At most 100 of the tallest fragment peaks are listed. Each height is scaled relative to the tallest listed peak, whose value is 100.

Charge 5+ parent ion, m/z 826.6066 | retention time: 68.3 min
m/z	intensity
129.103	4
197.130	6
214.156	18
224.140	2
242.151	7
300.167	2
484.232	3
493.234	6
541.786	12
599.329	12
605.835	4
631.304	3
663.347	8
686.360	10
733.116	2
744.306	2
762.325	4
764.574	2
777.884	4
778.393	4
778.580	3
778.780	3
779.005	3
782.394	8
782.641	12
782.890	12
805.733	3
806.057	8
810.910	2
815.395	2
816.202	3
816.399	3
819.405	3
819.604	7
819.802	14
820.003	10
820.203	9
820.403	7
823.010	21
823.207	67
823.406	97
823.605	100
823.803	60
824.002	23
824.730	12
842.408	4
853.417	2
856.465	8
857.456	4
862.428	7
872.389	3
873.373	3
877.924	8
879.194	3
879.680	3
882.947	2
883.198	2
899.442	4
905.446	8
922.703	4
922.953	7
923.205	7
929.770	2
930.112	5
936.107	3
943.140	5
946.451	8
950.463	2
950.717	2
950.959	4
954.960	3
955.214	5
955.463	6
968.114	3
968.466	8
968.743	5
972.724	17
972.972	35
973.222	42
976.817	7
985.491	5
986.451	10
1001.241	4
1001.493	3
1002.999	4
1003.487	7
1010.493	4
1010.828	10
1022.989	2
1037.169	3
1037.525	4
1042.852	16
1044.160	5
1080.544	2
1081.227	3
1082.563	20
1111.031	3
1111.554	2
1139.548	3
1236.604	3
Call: QIAEC[+57.0215]C[+57.0215]KLPTTLELGHC[+57.0215]IIHAENDDKPEGLSPNVNR 0.99
Modifications: carbamidomethylation on C5, carbamidomethylation on C6 and carbamidomethylation on C17; Formula: C173H282N52O59S3; Precursor error: +3.4 ppm; Explained intensity: 62%; Bond coverage: 22 of 35
Peaks accounted for:
m/z 214.156: a2
m/z 224.140: b2-18
m/z 242.151: b2
m/z 300.167: y5^2+
m/z 493.234: b8-18^2+
m/z 541.786: y10^2+
m/z 599.329: y5
m/z 605.835: y11^2+
m/z 631.304: y17^3+
m/z 663.347: y12^2+
m/z 686.360: y6
m/z 777.884: y14^2+
m/z 805.733: y21^3+
m/z 820.403: b14-18^2+
m/z 823.010: parent-18^5+
m/z 823.207: parent-17^5+
m/z 823.406: parent-17^5+ iso1
m/z 823.605: parent-17^5+ iso2
m/z 823.803: parent-17^5+ iso3
m/z 824.730: y22^3+
m/z 842.408: y15^2+
m/z 856.465: y8
m/z 862.428: y23^3+
m/z 872.389: b7-18
m/z 873.373: b7-17
m/z 877.924: y16^2+
m/z 905.446: y24^3+
m/z 943.140: y25^3+
m/z 946.451: y17^2+
m/z 976.817: y26^3+
m/z 986.451: b8-17
m/z 1002.999: y18^2+
m/z 1003.487: b8
m/z 1010.493: y27^3+
m/z 1010.828: y27^3+ iso1
m/z 1042.852: y28^3+
m/z 1080.544: y29^3+
m/z 1082.563: y10
m/z 1139.548: y20^2+
m/z 1236.604: y22^2+

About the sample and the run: Enzymatic digestion was performed using trypsin. Instrument: Orbitrap Fusion Lumos; fragmentation: HCD.